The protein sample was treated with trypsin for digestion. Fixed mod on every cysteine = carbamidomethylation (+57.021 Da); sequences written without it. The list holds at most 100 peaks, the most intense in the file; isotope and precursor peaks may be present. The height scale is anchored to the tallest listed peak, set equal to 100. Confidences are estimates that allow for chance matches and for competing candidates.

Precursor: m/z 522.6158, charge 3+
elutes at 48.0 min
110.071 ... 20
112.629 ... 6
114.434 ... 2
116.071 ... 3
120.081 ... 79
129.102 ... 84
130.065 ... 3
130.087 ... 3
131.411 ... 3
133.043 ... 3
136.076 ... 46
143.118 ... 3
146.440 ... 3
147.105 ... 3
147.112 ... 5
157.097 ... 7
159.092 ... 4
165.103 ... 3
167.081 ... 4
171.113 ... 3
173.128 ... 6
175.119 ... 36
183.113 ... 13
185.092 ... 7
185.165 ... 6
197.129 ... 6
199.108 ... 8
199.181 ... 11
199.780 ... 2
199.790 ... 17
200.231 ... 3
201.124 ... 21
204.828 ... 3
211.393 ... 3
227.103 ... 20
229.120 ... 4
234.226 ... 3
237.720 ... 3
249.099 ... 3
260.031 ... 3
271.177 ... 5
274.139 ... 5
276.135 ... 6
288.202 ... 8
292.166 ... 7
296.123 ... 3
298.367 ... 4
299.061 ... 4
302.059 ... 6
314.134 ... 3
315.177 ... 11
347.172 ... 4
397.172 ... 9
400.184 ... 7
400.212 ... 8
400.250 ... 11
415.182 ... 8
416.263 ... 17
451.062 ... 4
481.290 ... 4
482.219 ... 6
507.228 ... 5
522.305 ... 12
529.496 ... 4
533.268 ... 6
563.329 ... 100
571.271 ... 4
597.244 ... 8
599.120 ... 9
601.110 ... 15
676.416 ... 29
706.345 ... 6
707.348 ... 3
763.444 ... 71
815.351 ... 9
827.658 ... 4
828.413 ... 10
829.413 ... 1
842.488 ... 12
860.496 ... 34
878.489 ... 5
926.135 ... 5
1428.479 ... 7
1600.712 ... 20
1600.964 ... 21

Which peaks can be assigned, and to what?
- 175.119: y1 +R
- 288.202: y2 +L
- 416.263: y3 +Q
- 563.329: y4 +F
- 676.416: y5 +I
- 763.444: y6 +S
- 860.496: y7 +P
- 292.166: b2 +YK
- 706.345: b6
- 271.177: y2-17
- 842.488: y7-18
- 157.097: internal-PS-28
- 167.081: internal-PS-18
- 171.113: internal-TP-28
- 173.128: internal-SI-28
- 183.113: internal-SI-18
- 185.092: internal-PS
- 199.108: internal-TP
- 201.124: internal-SI
- 227.103: internal-PE
- 276.135: internal-FQ
- 296.123: internal-PES-18
- 314.134: internal-PES
- 415.182: internal-PEST
- 120.081: immonium F
- 136.076: immonium Y
- 707.348: b6 iso1

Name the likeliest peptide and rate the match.
YKPESTPSIFQLR
Match confidence: 99%
Lower-ranked matches: none close

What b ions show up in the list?
b2 and b6.

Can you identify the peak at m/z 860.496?
The m/z 860.496 peak is y7, meaning the last 7 residues (PSIFQLR), charge 1+.

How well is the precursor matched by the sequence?
We calculate m/z 522.6156, so the error is +0.4 ppm.

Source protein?
Glucose-6-phosphate 1-epimerase (A0A3Q0KU80), residues 188 to 200 (not unique: other genes encoding it, 1).